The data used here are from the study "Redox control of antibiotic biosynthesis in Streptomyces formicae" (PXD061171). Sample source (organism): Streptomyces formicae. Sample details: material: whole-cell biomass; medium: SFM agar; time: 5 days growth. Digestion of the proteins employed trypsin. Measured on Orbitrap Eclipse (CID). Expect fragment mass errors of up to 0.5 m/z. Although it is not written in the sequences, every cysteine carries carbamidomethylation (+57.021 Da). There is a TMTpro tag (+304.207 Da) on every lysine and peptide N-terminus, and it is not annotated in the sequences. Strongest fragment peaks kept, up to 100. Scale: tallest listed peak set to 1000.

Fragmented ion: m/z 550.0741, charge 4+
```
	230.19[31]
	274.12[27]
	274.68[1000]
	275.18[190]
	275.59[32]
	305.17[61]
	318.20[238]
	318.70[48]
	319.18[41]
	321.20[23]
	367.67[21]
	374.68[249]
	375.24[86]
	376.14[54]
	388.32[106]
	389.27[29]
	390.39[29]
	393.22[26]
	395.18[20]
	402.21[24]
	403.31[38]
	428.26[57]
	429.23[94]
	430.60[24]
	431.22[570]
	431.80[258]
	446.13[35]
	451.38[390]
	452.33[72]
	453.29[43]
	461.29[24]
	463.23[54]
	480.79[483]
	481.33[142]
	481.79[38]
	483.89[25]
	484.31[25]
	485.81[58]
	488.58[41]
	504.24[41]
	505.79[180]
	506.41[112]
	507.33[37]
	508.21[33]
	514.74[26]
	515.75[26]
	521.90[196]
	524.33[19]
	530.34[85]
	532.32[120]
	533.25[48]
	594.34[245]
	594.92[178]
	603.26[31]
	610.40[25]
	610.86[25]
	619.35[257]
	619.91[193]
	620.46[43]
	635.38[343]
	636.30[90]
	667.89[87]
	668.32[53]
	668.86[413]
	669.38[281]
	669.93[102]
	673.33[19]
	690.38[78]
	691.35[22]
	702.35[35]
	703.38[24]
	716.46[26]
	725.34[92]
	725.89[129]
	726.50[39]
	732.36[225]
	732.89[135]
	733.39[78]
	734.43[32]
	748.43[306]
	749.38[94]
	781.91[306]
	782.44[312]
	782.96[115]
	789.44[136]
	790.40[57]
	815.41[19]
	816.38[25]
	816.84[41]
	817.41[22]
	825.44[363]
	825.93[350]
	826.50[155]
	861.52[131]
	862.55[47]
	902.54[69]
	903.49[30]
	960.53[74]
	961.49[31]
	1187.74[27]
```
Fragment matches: {"451.38": "y1 +K", "274.68": "y2++ +P", "505.79": "y6++", "619.35": "y8++ +QV", "668.86": "y9++ +V", "725.89": "y10++ +L", "748.43": "b4", "861.52": "b5 +L", "960.53": "b6 +V", "480.79": "b6++", "1187.74": "b8 +QV", "594.34": "b8++", "667.89": "b9++ +F", "732.36": "b10++ +E", "825.44": "b12++ +VS", "530.34": "y2-H2O", "318.20": "y3++ or b3++", "635.38": "y3 or b3", "781.91": "b11++ or y11++", "452.33": "y1 13C", "749.38": "b4 13C", "862.55": "b5 13C", "961.49": "b6 13C"}
Ranked matches:
  SDQLLVQVFEVSPK 0.99
Modified residues: only the fixed ones
Molecular formula: C88[13C]14H167N19[15N]4O29
Theoretical neutral mass: 2196.2651 Da
Mass error: +1.0 ppm
Explained intensity: 47%
Bond coverage: 8 of 13
Organism: Streptomyces formicae